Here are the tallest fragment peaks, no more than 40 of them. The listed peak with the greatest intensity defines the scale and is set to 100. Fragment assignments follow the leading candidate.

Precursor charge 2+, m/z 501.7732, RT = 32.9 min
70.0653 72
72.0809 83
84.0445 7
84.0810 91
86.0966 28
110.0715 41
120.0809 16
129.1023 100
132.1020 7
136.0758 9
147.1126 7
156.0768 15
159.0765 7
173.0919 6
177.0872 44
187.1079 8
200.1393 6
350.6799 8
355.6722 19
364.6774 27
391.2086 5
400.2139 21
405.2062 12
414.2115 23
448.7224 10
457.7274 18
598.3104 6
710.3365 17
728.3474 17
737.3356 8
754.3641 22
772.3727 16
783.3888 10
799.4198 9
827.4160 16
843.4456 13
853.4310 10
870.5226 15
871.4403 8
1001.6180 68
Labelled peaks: Imm-V at 72.0809 | Imm-K-17 at 84.0810 | Imm-L/I at 86.0966 | Imm-H at 110.0715 | Imm-F at 120.0809 | y1 at 132.1020 | b2 at 200.1393 | b5 at 598.3104 | b7-18 at 754.3641 | b7 at 772.3727 | a8 at 843.4456 | b8-18 at 853.4310 | b8 at 871.4403
Sequences that fit:
  KAFNHSSVL	99%
Mods: none
Theoretical neutral mass: 1001.5294 Da
Error: +2.4 ppm
Matched intensity: 37%
Bonds covered: 4 of 8
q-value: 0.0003
Measured neutral mass: 1001.532 Da

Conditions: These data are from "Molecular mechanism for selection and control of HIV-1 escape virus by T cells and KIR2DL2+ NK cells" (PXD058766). Species in the dataset: Homo sapiens and Human immunodeficiency virus 1. The peptides were analyzed without enzymatic digestion. MS instrument: Q Exactive HF.